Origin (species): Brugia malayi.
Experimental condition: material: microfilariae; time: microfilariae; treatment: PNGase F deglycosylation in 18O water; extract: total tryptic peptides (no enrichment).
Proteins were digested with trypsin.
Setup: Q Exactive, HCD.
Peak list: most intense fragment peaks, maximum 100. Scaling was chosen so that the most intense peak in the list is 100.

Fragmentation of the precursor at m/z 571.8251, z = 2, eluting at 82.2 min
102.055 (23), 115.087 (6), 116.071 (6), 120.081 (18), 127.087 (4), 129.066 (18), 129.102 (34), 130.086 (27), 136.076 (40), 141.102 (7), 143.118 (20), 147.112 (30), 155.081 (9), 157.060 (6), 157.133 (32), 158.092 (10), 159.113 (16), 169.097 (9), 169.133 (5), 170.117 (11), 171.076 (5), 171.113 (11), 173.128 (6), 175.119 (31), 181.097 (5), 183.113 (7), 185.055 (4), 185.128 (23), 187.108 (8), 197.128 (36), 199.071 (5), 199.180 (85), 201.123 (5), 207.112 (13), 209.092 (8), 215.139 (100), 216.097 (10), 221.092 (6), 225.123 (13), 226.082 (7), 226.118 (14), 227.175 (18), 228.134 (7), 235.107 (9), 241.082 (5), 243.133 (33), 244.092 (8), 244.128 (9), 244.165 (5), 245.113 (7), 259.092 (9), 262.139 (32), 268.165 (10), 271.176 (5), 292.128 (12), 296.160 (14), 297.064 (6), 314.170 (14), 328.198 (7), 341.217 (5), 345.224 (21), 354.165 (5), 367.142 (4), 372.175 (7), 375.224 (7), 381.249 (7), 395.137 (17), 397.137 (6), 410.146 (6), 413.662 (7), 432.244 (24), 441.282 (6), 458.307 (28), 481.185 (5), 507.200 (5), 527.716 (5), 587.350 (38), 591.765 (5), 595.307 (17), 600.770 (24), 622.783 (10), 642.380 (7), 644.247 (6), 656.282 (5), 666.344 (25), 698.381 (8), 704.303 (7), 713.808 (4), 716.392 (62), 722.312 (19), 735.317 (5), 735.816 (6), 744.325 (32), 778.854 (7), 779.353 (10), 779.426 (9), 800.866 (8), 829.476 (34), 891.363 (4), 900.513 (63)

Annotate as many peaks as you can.
175.119 is y1 +R; 345.224 is y3 +GI; 458.307 is y4 +L; 587.350 is y5 +E; 716.392 is y6 +E; 829.476 is y7 +L; 900.513 is y8 +A; 243.133 is b2 +EI; 314.170 is b3 +A; 158.092 is y1-NH3; 271.176 is y2-NH3; 328.198 is y3-NH3; 441.282 is y4-NH3; 698.381 is y6-H2O; 225.123 is b2-H2O; 296.160 is b3-H2O; 102.055 is a1; 215.139 is a2; 354.165 is internal-LEE-H2O; 372.175 is internal-LEE

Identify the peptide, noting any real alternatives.
- EIALEELGIR - high

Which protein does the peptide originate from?
Bm9047 (Bm9047, A0A0K0JXX0), residues 80 to 89.

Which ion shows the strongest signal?
mz=215.139; ion=a2; description=the first 2 residues (EI), charge 1+, minus CO

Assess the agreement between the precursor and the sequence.
Error in ppm: +1.2 (calculated m/z 571.8244).